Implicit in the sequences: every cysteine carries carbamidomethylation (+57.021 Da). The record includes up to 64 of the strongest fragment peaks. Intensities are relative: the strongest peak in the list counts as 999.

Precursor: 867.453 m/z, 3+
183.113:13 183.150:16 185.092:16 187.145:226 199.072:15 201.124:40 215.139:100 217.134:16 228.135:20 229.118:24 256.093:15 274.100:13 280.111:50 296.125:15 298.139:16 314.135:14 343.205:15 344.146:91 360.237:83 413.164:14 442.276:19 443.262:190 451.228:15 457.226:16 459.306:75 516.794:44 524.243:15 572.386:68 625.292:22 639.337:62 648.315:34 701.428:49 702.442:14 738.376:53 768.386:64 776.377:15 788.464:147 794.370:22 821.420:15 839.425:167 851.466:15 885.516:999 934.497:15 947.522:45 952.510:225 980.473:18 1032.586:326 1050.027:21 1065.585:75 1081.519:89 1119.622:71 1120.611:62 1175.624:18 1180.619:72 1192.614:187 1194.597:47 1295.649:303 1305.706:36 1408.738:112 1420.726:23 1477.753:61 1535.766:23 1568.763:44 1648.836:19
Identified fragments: 360.237 y3 +GKR, 459.306 y4 +V, 572.386 y5 +I, 701.428 y6 +E, 788.464 y7 +S, 885.516 y8 +P, 443.262 y8++, 1032.586 y9 +F, 516.794 y9++, 1192.614 y10 +C, 1305.706 y11 +L, 1420.726 y12 +D, 1535.766 y13 +D, 1648.836 y14 +L, 1050.027 y18++, 215.139 b2 +TL, 639.337 b6, 768.386 b7 +E, 839.425 b8 +A, 952.510 b9 +I, 1065.585 b10 +L, 1180.619 b11 +D, 1295.649 b12 +D, 1408.738 b13 +L, 1568.763 b14 +C, 343.205 y3-NH3, 442.276 y4-NH3, 821.420 b8-H2O, 934.497 b9-H2O, 187.145 a2, 185.092 int(PS), 201.124 int(LD-CO), 229.118 int(LD), 296.125 int(PSE-H2O), 314.135 int(PSE), 344.146 int(LDD), 451.228 int(HEAI)
Top candidate: TLTSVHEAILDDLCFPSEIVGKR
How sure: 0.99
Modified residues: only the fixed ones | Formula: C114H186N30O37S | Cleavages seen: 17 of 22 | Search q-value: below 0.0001 | Source protein: 40S ribosomal protein S7 (DPMN_084510, A0A9D3YB52) | Measured neutral mass: 2599.337 Da | Order not shown by the fragments: T1-L2, T3-V5, G21-R23

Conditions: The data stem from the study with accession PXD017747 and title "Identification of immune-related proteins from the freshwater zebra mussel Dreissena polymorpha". Species: Dreissena polymorpha. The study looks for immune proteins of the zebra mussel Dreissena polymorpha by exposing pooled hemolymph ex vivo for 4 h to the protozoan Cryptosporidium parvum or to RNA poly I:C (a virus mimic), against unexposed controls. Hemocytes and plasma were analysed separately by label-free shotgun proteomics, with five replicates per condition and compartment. Protease: trypsin. Spectra from Q Exactive HF.